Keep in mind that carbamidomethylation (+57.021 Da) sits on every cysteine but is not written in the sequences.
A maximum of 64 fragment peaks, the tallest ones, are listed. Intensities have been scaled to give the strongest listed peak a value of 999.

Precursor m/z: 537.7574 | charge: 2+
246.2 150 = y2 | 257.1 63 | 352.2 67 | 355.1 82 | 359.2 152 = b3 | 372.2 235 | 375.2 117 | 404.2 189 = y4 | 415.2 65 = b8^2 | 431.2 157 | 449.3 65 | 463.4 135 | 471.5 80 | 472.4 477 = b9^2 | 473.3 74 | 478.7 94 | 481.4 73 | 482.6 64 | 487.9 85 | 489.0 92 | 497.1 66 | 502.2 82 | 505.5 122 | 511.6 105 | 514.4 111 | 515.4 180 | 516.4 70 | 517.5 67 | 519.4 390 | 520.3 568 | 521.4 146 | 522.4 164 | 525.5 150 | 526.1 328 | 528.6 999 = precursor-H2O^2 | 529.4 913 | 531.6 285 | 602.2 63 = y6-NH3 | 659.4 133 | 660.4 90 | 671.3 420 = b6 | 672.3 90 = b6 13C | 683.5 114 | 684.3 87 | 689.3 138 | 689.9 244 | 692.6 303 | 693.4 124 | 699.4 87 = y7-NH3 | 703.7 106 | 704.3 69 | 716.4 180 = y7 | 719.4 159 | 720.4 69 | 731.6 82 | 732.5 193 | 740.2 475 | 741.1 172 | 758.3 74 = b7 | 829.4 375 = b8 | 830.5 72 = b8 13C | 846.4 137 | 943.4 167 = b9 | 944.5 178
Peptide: KDDPSQSANL
Match probability: 0.99
Next best: none found
Molecular formula: C43H71N13O19
Calculated mass: 1073.4989 Da
Precursor mass error: +1.2 ppm
Protein match: Immunoglobulin G-binding protein A (spa, P38507)
Organism: Staphylococcus aureus
Precursor neutral mass: 1073.500 Da

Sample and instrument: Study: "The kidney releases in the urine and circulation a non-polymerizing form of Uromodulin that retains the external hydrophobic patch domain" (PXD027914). Organism: Homo sapiens. Sample conditions: method: Orbitrap Fusion Lumos, chymotrypsin digest, CID. The proteins had been digested by chymotrypsin. Fragmentation technique: CID. Fragment tolerance: 0.5 m/z.